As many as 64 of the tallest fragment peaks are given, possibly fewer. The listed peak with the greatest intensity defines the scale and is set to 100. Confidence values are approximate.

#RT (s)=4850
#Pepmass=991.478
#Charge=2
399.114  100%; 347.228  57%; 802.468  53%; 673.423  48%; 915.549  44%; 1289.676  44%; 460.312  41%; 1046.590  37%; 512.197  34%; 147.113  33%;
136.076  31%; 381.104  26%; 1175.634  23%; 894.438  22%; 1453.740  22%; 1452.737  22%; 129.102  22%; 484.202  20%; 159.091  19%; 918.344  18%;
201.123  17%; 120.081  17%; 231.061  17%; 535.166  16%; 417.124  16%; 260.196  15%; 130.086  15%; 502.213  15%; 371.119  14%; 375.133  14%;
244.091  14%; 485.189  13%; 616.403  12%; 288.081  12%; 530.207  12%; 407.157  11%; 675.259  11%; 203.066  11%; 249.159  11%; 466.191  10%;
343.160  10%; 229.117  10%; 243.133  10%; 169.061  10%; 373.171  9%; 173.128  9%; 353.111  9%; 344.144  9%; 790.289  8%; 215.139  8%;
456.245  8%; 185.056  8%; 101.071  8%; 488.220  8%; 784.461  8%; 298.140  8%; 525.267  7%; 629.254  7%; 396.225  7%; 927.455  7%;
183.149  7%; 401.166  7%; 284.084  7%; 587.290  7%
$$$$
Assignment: EGN[Deamidated]DLYNEMIEGGVISLK
Probability: 0.98
Elemental formula: C85H136N20O32S
Calculated mass: 1980.9350 Da
Bonds covered: 13 of 17
Measured neutral mass: 1980.941 Da
Order not fixed by the main ion series: E1-D4, G13-V14
Fragment assignments:
129.10 y1-H2O
130.09 y1-NH3
136.08 immonium Y
147.11 y1
169.06 b2-H2O
173.13 int. IS-CO
201.12 int. IS
203.07 int. N[Deamidated]D-CO
215.14 int. IE-CO
229.12 int. DL
231.06 int. N[Deamidated]D
243.13 int. IE
244.09 int. NE
260.20 y2
284.08 b3-H2O
288.08 int. GN[Deamidated]D
343.16 int. EGGV
344.14 int. N[Deamidated]DL
347.23 y3
375.13 int. NEM
399.11 b4-H2O
401.17 int. GN[Deamidated]DL
407.16 int. YNE
417.12 b4
460.31 y4
488.22 int. NEMI
502.21 a5
512.20 b5-H2O
530.21 b5
616.40 y6
673.42 y7
675.26 b6-H2O
784.46 y8-H2O
790.29 b7-NH3
802.47 y8
915.55 y9
918.34 b8-H2O
1046.59 y10
1175.63 y11
1289.68 y12
1452.74 y13
1453.74 y13 isotope

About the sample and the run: The sample was sourced from Drosophila melanogaster. Peptides were produced with trypsin as the protease. Instrument: Q Exactive; fragmentation: HCD.